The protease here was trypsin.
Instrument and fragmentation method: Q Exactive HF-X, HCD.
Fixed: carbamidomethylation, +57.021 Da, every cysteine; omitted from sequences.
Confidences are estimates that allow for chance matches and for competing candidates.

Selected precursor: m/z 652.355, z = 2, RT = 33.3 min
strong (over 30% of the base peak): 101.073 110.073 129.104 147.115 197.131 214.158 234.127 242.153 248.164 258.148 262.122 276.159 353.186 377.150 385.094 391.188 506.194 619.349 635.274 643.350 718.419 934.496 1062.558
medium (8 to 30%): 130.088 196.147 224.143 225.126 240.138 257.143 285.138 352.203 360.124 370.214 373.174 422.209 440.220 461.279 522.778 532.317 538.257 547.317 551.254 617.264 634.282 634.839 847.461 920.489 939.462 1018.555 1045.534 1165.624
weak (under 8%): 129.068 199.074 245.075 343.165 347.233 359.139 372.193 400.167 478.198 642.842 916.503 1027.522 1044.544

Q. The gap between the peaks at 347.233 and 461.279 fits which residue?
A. It works out to 114.046, which fits asparagine (N) (residue mass 114.043).

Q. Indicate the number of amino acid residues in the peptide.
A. Residues: 12.

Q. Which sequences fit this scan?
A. QLQSEVSANVTK
Match confidence: 0.99

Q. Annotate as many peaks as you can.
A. 101.073 [a1] | 129.104 [y1-H2O] | 130.088 [y1-NH3] | 147.115 [y1] | 214.158 [a2] | 224.143 [b2-H2O] | 225.126 [b2-NH3] | 240.138 [VSA-H2O internal] | 242.153 [b2] | 248.164 [y2] | 258.148 [VSA internal] | 347.233 [y3] | 352.203 [b3-H2O] | 353.186 [b3-NH3] | 370.214 [b3] | 372.193 [VSAN internal] | 440.220 [b4-NH3] | 461.279 [y4] | 522.778 [y10-H2O++] | 532.317 [y5] | 619.349 [y6] | 643.350 [precursor-H2O++] | 718.419 [y7] | 847.461 [y8] | 934.496 [y9] | 939.462 [b9-H2O] | 1044.544 [y10-H2O] | 1045.534 [y10-NH3] | 1062.558 [y10]
Likely also present: HFDKLDGTLEK, 2+, precursor 651.85. Ions: 276.159 [y2] | 285.138 [b2] | 400.167 [b3] | 547.317 [y5] | 1018.555 [y9] | 1165.624 [y10]